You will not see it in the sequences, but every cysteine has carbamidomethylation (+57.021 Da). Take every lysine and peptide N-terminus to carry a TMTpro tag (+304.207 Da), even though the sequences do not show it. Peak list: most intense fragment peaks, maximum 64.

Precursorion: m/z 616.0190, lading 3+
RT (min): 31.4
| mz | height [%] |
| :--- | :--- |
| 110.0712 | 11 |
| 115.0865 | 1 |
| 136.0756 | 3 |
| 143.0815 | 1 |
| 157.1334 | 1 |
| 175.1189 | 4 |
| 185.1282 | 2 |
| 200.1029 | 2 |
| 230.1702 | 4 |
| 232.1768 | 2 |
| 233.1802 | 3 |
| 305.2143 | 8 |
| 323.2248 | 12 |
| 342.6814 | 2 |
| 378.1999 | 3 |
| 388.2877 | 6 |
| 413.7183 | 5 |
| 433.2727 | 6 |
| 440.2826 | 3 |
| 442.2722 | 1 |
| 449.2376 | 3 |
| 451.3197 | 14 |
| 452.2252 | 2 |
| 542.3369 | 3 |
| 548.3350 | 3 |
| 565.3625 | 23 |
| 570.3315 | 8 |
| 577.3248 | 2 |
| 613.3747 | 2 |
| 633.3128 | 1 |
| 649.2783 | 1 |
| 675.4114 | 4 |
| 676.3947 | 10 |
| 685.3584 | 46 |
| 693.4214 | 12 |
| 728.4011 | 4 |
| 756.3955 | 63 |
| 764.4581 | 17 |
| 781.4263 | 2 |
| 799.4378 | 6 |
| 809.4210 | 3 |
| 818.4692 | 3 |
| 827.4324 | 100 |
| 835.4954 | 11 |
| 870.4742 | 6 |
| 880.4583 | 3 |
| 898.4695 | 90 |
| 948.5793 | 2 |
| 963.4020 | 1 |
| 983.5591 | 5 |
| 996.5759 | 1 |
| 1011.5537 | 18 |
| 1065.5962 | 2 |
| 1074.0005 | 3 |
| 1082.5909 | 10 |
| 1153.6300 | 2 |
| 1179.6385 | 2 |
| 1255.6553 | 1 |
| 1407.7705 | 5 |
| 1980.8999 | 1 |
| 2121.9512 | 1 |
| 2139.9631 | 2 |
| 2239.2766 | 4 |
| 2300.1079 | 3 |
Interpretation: QHDAAALAAQNK
Confidence in the match: 0.99
Mods: only the fixed ones | Chemical formula: C67[13C]14H134N20[15N]4O24 | Precursor mass error: -0.1 ppm | Intensity explained: 85% | Precursor neutral mass: 1845.035 Da | Residues whose order the peaks leave open: none
Peak assignments: 451.3197 is y1 | 565.3625 is y2 | 693.4214 is y3 | 764.4581 is y4 | 835.4954 is y5 | 948.5793 is y6 | 433.2727 is b1 | 570.3315 is b2 | 685.3584 is b3 | 756.3955 is b4 | 827.4324 is b5 | 898.4695 is b6 | 1011.5537 is b7 | 1082.5909 is b8 | 1153.6300 is b9 | 548.3350 is y2-NH3 | 675.4114 is y3-H2O | 676.3947 is y3-NH3 | 818.4692 is y5-NH3 | 809.4210 is b5-H2O | 880.4583 is b6-H2O | 542.3369 is a2 | 728.4011 is a4 | 799.4378 is a5 | 870.4742 is a6 | 983.5591 is a7 | 115.0865 is internal AA-CO | 143.0815 is internal AA | 157.1334 is internal AL-CO | 185.1282 is internal AL | 200.1029 is internal AQ | 110.0712 is imm. H | 305.2143 is whole tag

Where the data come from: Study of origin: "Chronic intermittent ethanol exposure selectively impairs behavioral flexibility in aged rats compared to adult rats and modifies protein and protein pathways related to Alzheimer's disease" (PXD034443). Sample from Rattus norvegicus. Recorded for this sample: material: hippocampus; time: aged (70 weeks old at start); tmt mix: ethanol gavage and water gavage rats; fraction: 24. Digest: trypsin. MS instrument: Q Exactive HF.